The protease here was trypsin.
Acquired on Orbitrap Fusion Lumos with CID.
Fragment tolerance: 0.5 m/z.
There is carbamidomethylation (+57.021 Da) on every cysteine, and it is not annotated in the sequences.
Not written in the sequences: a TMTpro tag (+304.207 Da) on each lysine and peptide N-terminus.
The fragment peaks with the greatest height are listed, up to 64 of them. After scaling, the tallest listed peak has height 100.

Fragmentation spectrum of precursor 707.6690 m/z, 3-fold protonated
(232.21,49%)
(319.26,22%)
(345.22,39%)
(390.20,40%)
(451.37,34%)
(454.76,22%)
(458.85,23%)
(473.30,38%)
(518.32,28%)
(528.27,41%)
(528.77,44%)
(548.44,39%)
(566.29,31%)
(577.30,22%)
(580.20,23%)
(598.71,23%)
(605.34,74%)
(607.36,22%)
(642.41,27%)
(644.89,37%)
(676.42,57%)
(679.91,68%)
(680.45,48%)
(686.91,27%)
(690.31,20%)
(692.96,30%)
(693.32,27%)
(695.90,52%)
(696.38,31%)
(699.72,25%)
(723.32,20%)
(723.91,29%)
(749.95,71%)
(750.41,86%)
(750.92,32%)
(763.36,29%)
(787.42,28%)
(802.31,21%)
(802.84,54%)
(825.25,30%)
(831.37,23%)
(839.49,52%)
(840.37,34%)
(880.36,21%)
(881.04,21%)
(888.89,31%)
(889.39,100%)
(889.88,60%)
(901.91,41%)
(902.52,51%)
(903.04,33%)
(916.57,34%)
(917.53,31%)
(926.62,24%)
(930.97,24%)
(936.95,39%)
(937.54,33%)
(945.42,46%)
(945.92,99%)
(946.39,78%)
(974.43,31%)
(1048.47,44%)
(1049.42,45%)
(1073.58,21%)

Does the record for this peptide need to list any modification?
No, there is none to report.

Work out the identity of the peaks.
  232.21 y2
  345.22 y3
  473.30 y5
  831.37 y8
  1048.47 y10
  598.71 y11^2
  723.32 y13^2
  577.30 b3
  676.42 b4
  839.49 b5
  926.62 b6
  1073.58 b7
  566.29 b8^2
  889.39 b14^2
  945.92 b15^2
  840.37 b5 isotope

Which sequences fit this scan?
SGQVYSFGCNDEGALGR
Est. probability: 99%
Could also be: -